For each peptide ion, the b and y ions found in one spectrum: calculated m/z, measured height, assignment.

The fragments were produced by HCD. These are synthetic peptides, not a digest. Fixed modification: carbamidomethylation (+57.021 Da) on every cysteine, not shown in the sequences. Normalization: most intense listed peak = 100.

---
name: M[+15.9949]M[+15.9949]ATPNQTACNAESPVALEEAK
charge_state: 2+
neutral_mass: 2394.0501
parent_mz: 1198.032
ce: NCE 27
moz: [218.150, 295.078, 347.193, 366.115, 467.163, 476.235, 589.319, 660.356, 678.259, 806.317, 856.477, 907.365, 943.509, 964.955, 978.402, 1015.478, 1050.997, 1072.552, 1143.589, 1257.632, 1323.513, 1417.663, 1452.555, 1488.700, 1539.587, 1589.748, 1717.806, 1928.902]
relInt: [8, 39, 23, 26, 100, 37, 25, 36, 9, 11, 48, 14, 42, 83, 6, 22, 7, 24, 18, 17, 6, 28, 10, 28, 7, 24, 9, 47]
label: ["y2", "b2", "y3", "b3", "b4", "y4", "y5", "y6", "b6", "b7", "y8", "b8", "y9", "y18++", "b9", "y19++", "y20++", "y10", "y11", "y12", "b12", "y13", "b13", "y14", "b14", "y15", "y16", "y18"]

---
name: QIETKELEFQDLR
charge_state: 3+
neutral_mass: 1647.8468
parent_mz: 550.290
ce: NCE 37
moz: [175.119, 242.150, 266.148, 288.203, 339.682, 371.193, 403.230, 531.289, 589.314, 639.838, 678.357, 704.359, 729.378, 760.901, 807.400, 920.484, 971.504, 1049.526, 1177.621, 1278.669]
relInt: [18, 2, 1, 100, 2, 1, 18, 23, 2, 1, 37, 1, 1, 1, 21, 13, 1, 10, 2, 1]
label: ["y1", "b2", "y4++", "y2", "y5++", "b3", "y3", "y4", "y9++", "y10++", "y5", "y11++", "b6", "y12++", "y6", "y7", "b8", "y8", "y9", "y10"]

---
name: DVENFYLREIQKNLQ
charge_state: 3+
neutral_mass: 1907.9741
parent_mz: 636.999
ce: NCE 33
moz: [147.076, 215.103, 260.160, 344.145, 374.203, 458.188, 502.298, 514.796, 519.256, 571.338, 605.257, 630.357, 652.870, 726.404, 743.441, 783.425, 847.947, 872.484, 881.960, 897.481, 1028.585, 1141.669, 1166.548]
relInt: [71, 100, 25, 19, 10, 6, 23, 20, 1, 24, 7, 17, 48, 37, 4, 49, 84, 2, 2, 2, 4, 3, 3]
label: ["y1", "b2", "y2", "b3", "y3", "b4", "y4", "y8++", "b8++", "y9++", "b5", "y5", "y10++", "y11++", "y6", "y12++", "y13++", "y7", "b14++", "y14++", "y8", "y9", "b9"]

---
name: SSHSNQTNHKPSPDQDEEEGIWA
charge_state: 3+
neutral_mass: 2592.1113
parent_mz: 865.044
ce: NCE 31
moz: [276.134, 312.130, 513.205, 641.264, 759.340, 880.883, 945.404, 993.413, 1009.925, 1074.447, 1102.957, 1121.508, 1141.501, 1159.499]
relInt: [100, 19, 11, 16, 20, 17, 17, 19, 12, 13, 98, 41, 12, 76]
label: ["y2", "b3", "b5", "b6", "b14++", "b16++", "b17++", "b9", "b18++", "b19++", "b20++", "b10", "y20++", "b21++"]

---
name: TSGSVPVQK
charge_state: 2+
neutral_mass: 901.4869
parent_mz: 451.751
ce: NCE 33
moz: [147.113, 189.087, 275.171, 374.240, 471.293, 570.361, 657.393, 714.414, 801.446]
relInt: [45, 20, 17, 8, 100, 10, 7, 42, 14]
label: ["y1", "b2", "y2", "y3", "y4", "y5", "y6", "y7", "y8"]

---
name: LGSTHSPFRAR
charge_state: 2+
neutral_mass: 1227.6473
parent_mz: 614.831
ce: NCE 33
moz: [171.113, 175.119, 246.156, 258.145, 435.738, 486.262, 496.251, 529.778, 558.289, 583.283, 646.378, 733.410, 983.506, 1054.543]
relInt: [15, 100, 37, 16, 34, 19, 23, 9, 35, 45, 44, 28, 10, 22]
label: ["b2", "y1", "y2", "b3", "y7++", "y8++", "b5", "y9++", "y10++", "b6", "y5", "y6", "b9", "b10"]

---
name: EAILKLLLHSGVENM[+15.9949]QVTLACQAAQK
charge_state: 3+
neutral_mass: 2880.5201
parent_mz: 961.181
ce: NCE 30
moz: [147.113, 201.087, 275.171, 314.171, 346.208, 417.246, 427.255, 445.232, 545.304, 555.350, 668.434, 702.417, 705.335, 759.438, 776.372, 781.518, 832.956, 889.456, 894.602, 896.985, 925.940, 946.519, 990.504, 994.470, 1031.661, 1089.572, 1164.096, 1217.631, 1228.143, 1274.783, 1284.685, 1403.826]
relInt: [13, 41, 16, 54, 24, 18, 12, 5, 6, 8, 17, 10, 33, 14, 62, 11, 13, 35, 10, 26, 6, 16, 100, 15, 13, 48, 9, 19, 10, 10, 9, 12]
label: ["y1", "b2", "y2", "b3", "y3", "y4", "b4", "y8++", "y5", "b5", "b6", "b13++", "y6", "b14++", "y7", "b7", "b15++", "y8", "b8", "b16++", "y17++", "b17++", "y9", "y18++", "b9", "y10", "y21++", "y11", "y22++", "b12", "y23++", "b13"]

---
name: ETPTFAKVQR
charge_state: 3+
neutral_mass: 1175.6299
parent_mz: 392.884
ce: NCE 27
moz: [175.119, 201.627, 231.098, 265.674, 301.193, 303.178, 374.727, 402.246, 425.251, 473.777, 524.301, 530.341, 601.378, 748.446, 849.494]
relInt: [5, 2, 4, 4, 10, 9, 38, 20, 71, 100, 3, 17, 26, 25, 13]
label: ["y1", "y3++", "b2", "y4++", "y5++", "y2", "y6++", "y3", "y7++", "y8++", "y9++", "y4", "y5", "y6", "y7"]

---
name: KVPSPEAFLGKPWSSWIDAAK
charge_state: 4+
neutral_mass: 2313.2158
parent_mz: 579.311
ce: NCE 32
moz: [147.113, 218.150, 228.171, 255.158, 289.187, 319.679, 355.198, 404.214, 412.255, 428.732, 509.308, 517.298, 580.790, 634.996, 638.351, 644.838, 673.349, 703.377, 709.388, 729.891, 790.409, 803.425, 838.943, 856.456, 877.441, 903.465, 1063.521, 1160.573, 1345.690]
relInt: [20, 8, 16, 7, 22, 8, 16, 31, 54, 5, 9, 40, 74, 9, 67, 10, 72, 20, 69, 68, 22, 42, 33, 37, 30, 10, 14, 100, 8]
label: ["y1", "y2", "b2", "b5++", "y3", "b6++", "b7++", "y4", "b4", "b8++", "b5", "y5", "y10++", "y17+++", "b6", "y11++", "y12++", "y6", "b7", "y13++", "y7", "y14++", "y15++", "b8", "y8", "y16++", "y9", "y10", "y12"]